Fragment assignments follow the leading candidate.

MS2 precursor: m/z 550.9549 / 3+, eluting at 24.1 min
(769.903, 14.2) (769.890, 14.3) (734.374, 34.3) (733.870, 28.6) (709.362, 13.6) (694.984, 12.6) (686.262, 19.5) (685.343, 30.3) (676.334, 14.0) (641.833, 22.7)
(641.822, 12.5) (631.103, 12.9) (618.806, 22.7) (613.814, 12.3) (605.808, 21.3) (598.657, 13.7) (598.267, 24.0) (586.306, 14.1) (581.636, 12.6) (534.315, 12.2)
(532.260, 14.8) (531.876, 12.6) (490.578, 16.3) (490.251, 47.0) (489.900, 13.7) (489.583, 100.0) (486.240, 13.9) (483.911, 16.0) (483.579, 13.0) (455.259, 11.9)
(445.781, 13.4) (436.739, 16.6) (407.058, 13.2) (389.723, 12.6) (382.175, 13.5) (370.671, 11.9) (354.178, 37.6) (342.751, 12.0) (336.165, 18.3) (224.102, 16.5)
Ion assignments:
354.178 y3 +PHT
641.822 y12++
685.343 y13++ +S
733.870 y14++ +P
489.583 y14+++
336.165 y3-H2O
676.334 y13-H2O++
734.374 y14++ isotope
Likeliest peptide: IAPSGPAGELKFEPHT
Conf.: fairly high
Mods: none; Calculated mass: 1649.8413 Da; Error: +0.9 ppm; Matched intensity: 35%; Bond coverage: 4 of 15; From protein: Nucleobindin-2 (Nucb2, P81117); Position in protein: 405-420; Neutral mass: 1649.843 Da; Order not shown by the fragments: I1-A2, G5-E13, P14-T16

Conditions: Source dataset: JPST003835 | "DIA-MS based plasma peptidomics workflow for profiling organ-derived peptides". Sample from Mus musculus. No enzymatic digestion preceded the measurement of these peptides. MS/MS acquired on timsTOF HT.